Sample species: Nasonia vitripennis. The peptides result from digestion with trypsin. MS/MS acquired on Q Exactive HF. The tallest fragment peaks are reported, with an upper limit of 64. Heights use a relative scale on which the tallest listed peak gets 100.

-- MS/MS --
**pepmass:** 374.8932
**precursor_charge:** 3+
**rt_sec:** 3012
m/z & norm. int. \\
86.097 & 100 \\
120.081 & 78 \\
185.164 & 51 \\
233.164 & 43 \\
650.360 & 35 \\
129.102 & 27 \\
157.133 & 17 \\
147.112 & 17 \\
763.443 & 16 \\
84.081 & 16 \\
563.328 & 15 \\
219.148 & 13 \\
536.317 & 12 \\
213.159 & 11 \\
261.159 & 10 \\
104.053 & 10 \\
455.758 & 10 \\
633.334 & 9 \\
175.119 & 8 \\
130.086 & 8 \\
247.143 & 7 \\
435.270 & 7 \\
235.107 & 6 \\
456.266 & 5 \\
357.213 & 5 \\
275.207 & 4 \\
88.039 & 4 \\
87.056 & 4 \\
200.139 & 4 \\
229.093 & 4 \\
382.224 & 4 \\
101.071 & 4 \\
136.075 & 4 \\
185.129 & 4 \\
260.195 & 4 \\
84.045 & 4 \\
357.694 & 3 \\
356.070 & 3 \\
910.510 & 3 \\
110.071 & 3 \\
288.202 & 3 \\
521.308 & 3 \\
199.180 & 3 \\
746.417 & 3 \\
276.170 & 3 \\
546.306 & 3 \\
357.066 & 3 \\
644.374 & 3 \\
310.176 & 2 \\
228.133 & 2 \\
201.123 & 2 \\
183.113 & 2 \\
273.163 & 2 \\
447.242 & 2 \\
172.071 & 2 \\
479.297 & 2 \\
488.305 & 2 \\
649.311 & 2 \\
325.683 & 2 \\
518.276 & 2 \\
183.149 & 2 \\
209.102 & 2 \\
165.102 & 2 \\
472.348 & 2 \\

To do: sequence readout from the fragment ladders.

Precursor (3+) at m/z 374.8932: neutral mass 1121.658 Da.

The y series is read from the C-terminus and starts from water plus a proton (19.018):
y1 147.112: +128.094 = K
y2 275.207: +128.095 = K
y4 479.297: +204.090 = tentatively F + G, order unknown
y5 536.317: +57.020 = G
y6 650.360: +114.043 = N
y7 763.443: +113.083 = L/I
y8 910.510: +147.067 = F
Last y ion to whole peptide (MH+): 212.16 = tentatively L/I + V, order unknown

b series read N-terminus first; origin at a proton (1.007):
b2 213.159: +212.152 = tentatively L/I + V, order unknown
b 644.374: +431.215 = a gap that this step does not resolve

Partial sequence: (212.152 Da)FLNG(204.090 Da)KK. Leu and Ile weigh the same, so both are written L.

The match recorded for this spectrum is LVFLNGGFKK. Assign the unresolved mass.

LV weighs 212.152, for the gap of 212.152.
GF weighs 204.090, for the gap of 204.090.
The whole peptide comes to 1121.660 Da, against 1121.658 measured.

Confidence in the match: very strong
Assigned peaks:
imm L/I: 86.10
imm F: 120.08
a2: 185.16
internal FL-CO: 233.16
y6: 650.36
y1-H2O: 129.10
y1: 147.11
y7: 763.44
imm K-NH3: 84.08
internal VF-CO: 219.15
y5: 536.32
b2: 213.16
internal FL: 261.16
y8²⁺: 455.76
y6-NH3: 633.33
y1-NH3: 130.09
internal VF: 247.14
y2: 275.21
imm N: 87.06
internal LN-CO: 200.14
internal NGG: 229.09
y7²⁺: 382.22
y8: 910.51
y7-NH3: 746.42
internal FK: 276.17
b6: 644.37
internal LN: 228.13
y8-NH3²⁺: 447.24
internal NG: 172.07
y4: 479.30
y6²⁺: 325.68